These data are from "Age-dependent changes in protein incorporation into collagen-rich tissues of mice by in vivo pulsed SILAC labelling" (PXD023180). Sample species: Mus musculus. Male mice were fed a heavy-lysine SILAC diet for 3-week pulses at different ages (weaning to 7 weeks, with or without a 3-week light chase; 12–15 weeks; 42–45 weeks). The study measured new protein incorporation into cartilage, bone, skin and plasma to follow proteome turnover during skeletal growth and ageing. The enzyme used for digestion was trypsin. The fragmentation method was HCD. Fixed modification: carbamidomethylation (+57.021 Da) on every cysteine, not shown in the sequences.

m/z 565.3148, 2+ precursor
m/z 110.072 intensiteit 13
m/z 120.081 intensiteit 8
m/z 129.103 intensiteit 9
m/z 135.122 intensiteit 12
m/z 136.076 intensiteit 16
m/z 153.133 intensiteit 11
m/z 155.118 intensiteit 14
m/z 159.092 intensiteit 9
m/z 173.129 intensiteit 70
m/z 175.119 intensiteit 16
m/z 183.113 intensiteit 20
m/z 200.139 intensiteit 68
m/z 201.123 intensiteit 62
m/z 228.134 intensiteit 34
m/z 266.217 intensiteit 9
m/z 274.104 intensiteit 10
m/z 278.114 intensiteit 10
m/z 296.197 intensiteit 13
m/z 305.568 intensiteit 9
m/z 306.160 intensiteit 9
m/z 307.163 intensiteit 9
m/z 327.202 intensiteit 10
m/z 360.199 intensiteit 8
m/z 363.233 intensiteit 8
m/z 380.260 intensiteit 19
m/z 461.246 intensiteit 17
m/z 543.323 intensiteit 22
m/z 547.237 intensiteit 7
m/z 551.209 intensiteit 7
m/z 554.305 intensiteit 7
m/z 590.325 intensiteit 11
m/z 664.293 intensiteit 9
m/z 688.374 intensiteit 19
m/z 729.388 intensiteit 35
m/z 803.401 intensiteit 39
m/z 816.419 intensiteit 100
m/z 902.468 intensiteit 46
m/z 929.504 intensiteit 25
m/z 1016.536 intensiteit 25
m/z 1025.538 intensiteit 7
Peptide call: LSISGEYNLK(+6)
How sure: near certain
Molecular formula: C44[13C]6H82N12O17; Monoisotopic mass: 1128.6122 Da; Mass error: +2.5 ppm; Share of listed intensity explained: 67%; Cleavages seen: 8 of 9
Fragment assignments: 135.122 is y1-H2O | 136.076 is imm(Y) | 153.133 is y1 | 173.129 is a2 | 183.113 is b2-H2O | 200.139 is internal-NL-CO | 201.123 is b2 | 228.134 is internal-NL | 266.217 is y2 | 274.104 is internal-SGE | 278.114 is internal-YN | 296.197 is b3-H2O | 363.233 is y3-NH3 | 380.260 is y3 | 543.323 is y4 | 729.388 is y6 | 816.419 is y7 | 929.504 is y8 | 1016.536 is y9